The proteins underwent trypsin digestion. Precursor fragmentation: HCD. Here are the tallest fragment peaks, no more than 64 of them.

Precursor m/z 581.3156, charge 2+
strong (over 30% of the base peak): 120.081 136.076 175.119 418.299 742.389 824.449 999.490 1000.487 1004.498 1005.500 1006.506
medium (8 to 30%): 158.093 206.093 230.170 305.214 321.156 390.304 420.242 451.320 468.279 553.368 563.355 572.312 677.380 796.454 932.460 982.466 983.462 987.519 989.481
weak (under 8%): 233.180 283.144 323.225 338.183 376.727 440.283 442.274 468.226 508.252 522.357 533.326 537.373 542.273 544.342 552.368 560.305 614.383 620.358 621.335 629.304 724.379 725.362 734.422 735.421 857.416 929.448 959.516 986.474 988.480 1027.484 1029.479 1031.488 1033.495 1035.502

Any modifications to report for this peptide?
Yes. What should be reported: a TMTpro tag on the N-terminus.

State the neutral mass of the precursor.
Computed: 1160.617 Da. Method: (m/z − 1.00728) × 2.

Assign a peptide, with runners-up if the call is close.
[+304.2071]-DLSGFYR (confident)

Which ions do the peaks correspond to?
120.081 is immonium F, 136.076 is immonium Y, 158.093 is y(1)-NH3, 175.119 is y(1), 305.214 is tag ion, 321.156 is y(2)-NH3, 338.183 is y(2), 420.242 is b(1), 468.226 is y(3)-NH3, 533.326 is b(2), 542.273 is y(4), 572.312 is precursor-H2O^2, 620.358 is b(3), 629.304 is y(5), 677.380 is b(4), 724.379 is y(6)-H2O, 725.362 is y(6)-NH3, 742.389 is y(6), 796.454 is a(5), 824.449 is b(5), 959.516 is a(6), 987.519 is b(6)

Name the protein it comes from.
Nuclear speckle splicing regulatory protein 1 (Nsrp1, Q5NCR9), residues 178 to 184.

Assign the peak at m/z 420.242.
The annotation at m/z 420.242 is b(1), which stands for the first residue (D), charge 1+.

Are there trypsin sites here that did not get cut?
No missed sites.

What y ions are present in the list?
y1, y2, y4, y5 and y6.